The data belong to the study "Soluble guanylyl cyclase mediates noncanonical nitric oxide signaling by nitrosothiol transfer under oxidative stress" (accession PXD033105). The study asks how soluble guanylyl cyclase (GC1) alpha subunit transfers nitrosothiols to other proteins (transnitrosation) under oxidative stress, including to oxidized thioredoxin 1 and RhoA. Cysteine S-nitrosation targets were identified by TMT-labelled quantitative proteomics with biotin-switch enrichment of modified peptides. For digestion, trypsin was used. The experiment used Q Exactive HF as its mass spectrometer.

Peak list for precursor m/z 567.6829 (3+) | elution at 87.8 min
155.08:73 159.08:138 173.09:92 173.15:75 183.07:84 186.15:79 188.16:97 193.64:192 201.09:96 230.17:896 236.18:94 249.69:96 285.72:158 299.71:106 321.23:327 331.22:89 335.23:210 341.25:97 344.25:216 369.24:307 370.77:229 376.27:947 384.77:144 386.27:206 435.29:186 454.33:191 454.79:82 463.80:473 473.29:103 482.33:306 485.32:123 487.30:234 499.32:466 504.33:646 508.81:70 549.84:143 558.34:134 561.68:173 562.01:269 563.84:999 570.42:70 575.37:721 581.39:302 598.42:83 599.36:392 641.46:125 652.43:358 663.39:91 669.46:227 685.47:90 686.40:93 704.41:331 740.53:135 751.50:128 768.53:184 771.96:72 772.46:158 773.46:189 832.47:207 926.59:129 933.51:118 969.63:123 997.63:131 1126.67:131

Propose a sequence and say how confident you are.
(tmt)-RIVAVTGAEAQK(tmt)
Confidence: confident

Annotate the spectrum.
| m/z | ion |
|---|---|
| 159.08 | TG internal |
| 173.09 | AE-CO internal |
| 183.07 | AE-H2O internal |
| 193.64 | b1++ |
| 201.09 | AE internal |
| 230.17 | whole tag |
| 299.71 | b3++ |
| 335.23 | b4++ |
| 376.27 | y1 |
| 384.77 | b5++ |
| 386.27 | b1 |
| 435.29 | b6++ |
| 454.79 | b7-H2O++ |
| 463.80 | b7++ |
| 482.33 | b2-NH3 |
| 487.30 | y2-NH3 |
| 499.32 | b8++ |
| 504.33 | y2 |
| 558.34 | y3-NH3 |
| 561.68 | prec-H2O+++ |
| 562.01 | prec-NH3+++ |
| 563.84 | b9++ |
| 570.42 | a3 |
| 575.37 | y3 |
| 581.39 | b3-NH3 |
| 598.42 | b3 |
| 599.36 | b10++ |
| 641.46 | a4 |
| 652.43 | b4-NH3 |
| 663.39 | b11++ |
| 669.46 | b4 |
| 686.40 | y4-H2O |
| 704.41 | y4 |
| 740.53 | a5 |
| 751.50 | b5-NH3 |
| 768.53 | b5 |
| 832.47 | y6 |
| 926.59 | b7 |
| 933.51 | y7 |
| 969.63 | a8 |
| 997.63 | b8 |
| 1126.67 | b9 |

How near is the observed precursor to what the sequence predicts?
The error is -4.8 ppm relative to the theoretical m/z of 567.6856.

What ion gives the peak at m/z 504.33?
The annotation at m/z 504.33 is y2, which stands for the last 2 residues (QK), charge 1+.